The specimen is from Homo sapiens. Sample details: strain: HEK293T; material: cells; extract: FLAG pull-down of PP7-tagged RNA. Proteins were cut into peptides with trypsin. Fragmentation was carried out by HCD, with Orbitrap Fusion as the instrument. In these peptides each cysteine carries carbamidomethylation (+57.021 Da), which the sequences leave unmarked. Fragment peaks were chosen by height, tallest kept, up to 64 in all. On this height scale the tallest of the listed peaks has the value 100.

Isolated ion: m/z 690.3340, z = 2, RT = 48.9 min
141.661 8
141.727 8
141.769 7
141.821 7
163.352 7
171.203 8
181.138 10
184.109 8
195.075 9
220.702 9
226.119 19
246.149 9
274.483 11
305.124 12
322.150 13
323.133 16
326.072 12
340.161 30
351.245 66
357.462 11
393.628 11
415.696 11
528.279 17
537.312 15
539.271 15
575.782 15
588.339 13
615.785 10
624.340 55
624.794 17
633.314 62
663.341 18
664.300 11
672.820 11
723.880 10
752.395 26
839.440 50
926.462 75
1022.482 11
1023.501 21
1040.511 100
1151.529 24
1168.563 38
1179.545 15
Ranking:
1. NPQNSSQSADGLR(+6.02) 0.99
Elemental formula: C47[13C]6H88N20O23
Calculated mass: 1378.6532 Da
Bonds covered: 10 of 12
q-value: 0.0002
Source protein: Splicing factor U2AF 35 kDa subunit (U2AF1, Q01081)
Protein positions: 54-66
Neutral mass: 1378.653 Da
Fragment ions:
141.661 8 ?
141.727 8 ?
141.769 7 ?
141.821 7 ?
163.352 7 ?
171.203 8 ?
181.138 10 y1
184.109 8 a2
195.075 9 b2-NH3
220.702 9 ?
226.119 19 int(PQ)
246.149 9 ?
274.483 11 ?
305.124 12 ?
322.150 13 b3-H2O
323.133 16 b3-NH3
326.072 12 ?
340.161 30 b3
351.245 66 y3
357.462 11 ?
393.628 11 ?
415.696 11 ?
528.279 17 ?
537.312 15 y5
539.271 15 ?
575.782 15 y11-H2O(2+)
588.339 13 ?
615.785 10 ?
624.340 55 y6
624.794 17 y12-NH3(2+)
633.314 62 y12(2+)
663.341 18 ?
664.300 11 ?
672.820 11 ?
723.880 10 ?
752.395 26 y7
839.440 50 y8
926.462 75 y9
1022.482 11 y10-H2O
1023.501 21 ?
1040.511 100 y10
1151.529 24 y11-NH3
1168.563 38 y11
1179.545 15 ?